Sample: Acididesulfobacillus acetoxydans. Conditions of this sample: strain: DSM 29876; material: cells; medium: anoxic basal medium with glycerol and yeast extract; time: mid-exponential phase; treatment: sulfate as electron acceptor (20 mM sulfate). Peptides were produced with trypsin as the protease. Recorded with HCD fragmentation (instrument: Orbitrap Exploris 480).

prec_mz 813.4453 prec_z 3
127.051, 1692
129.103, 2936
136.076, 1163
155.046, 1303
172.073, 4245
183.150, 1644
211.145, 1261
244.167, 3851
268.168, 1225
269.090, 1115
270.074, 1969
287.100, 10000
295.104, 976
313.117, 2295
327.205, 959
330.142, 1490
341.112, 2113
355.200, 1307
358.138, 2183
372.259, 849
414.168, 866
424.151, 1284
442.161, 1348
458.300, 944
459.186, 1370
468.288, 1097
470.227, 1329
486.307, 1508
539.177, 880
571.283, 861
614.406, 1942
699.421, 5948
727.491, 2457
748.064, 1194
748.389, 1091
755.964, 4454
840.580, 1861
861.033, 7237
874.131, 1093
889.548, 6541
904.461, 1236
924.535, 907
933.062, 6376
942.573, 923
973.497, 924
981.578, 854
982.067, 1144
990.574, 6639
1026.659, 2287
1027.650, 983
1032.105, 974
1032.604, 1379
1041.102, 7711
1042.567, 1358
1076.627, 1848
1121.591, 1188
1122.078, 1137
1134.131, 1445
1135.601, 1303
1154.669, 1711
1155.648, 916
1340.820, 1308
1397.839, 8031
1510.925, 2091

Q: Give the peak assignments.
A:
244.17,y2
372.26,y3
486.31,y4
614.41,y5
727.49,y6
840.58,y7
1026.66,y8
1340.82,y12
1397.84,y13
699.42,y13++
1510.93,y14
755.96,y14++
861.03,y16++
889.55,y17++
933.06,y18++
990.57,y19++
1041.10,y20++
1076.63,y21++
1134.13,y22++
172.07,b2
287.10,b3
358.14,b4
459.19,b5
129.10,y1-H2O
924.54,y18-NH3++
981.58,y19-H2O++
982.07,y19-NH3++
1032.11,y20-H2O++
155.05,b2-NH3
269.09,b3-H2O
270.07,b3-NH3
341.11,b4-NH3
442.16,b5-NH3
330.14,a4
183.15,int. PI-CO
211.15,int. PI
268.17,int. GPI
355.20,int. SGPI
1032.60,y20-H2O++ isotope

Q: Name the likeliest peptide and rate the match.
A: GNDATDSGPIIGGGSLWILKNKPK [99%]

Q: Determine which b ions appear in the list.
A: b2, b3, b4 and b5.

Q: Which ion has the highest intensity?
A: Ion: b3. m/z: 287.100. Corresponds to the first 3 residues (GND), charge 1+.